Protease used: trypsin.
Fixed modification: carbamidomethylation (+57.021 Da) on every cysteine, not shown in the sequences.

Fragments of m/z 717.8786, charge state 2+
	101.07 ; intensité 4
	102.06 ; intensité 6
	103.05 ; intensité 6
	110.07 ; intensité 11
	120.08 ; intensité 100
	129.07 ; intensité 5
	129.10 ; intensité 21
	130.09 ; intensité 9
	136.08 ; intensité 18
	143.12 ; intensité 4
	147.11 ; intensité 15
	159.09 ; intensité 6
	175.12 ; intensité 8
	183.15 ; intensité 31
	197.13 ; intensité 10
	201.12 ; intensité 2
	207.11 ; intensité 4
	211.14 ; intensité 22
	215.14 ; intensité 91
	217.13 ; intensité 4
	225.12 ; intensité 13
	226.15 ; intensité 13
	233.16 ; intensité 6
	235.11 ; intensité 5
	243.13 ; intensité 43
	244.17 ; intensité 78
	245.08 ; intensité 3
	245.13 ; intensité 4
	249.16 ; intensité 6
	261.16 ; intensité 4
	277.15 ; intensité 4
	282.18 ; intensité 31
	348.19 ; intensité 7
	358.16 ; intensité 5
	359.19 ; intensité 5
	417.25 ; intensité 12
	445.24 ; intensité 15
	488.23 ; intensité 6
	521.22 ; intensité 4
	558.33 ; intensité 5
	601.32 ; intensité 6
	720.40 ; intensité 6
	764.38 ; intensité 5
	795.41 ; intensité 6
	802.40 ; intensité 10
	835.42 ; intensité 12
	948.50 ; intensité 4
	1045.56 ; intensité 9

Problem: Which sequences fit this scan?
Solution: ELFPLAYIEDPK
Estimated confidence: 99%
Not ruled out: n/a

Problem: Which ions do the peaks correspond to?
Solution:
147.11 → y1
244.17 → y2
359.19 → y3
488.23 → y4
601.32 → y5
764.38 → y6
835.42 → y7
948.50 → y8
1045.56 → y9
243.13 → b2
129.10 → y1-H2O
130.09 → y1-NH3
226.15 → y2-H2O
225.12 → b2-H2O
102.06 → a1
215.14 → a2
183.15 → internal-PL-CO
207.11 → internal-AY-CO
211.14 → internal-PL
217.13 → internal-FP-CO
233.16 → internal-LF-CO
235.11 → internal-AY
245.08 → internal-ED
245.13 → internal-FP
249.16 → internal-YI-CO
261.16 → internal-LF
277.15 → internal-YI
282.18 → internal-PLA
348.19 → internal-LAY
358.16 → internal-IED
445.24 → internal-PLAY
521.22 → internal-YIED
558.33 → internal-PLAYI
120.08 → Imm-F
136.08 → Imm-Y

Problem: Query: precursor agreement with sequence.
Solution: m/z calculated: 717.8794. Resulting error: -1.1 ppm.

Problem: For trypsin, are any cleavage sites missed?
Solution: Missed sites: 0.

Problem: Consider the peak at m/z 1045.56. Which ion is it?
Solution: m/z 1045.56 corresponds to y9, i.e. the last 9 residues (PLAYIEDPK), charge 1+.

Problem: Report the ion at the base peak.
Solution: m/z 120.08 is Imm-F: the immonium ion of phenylalanine.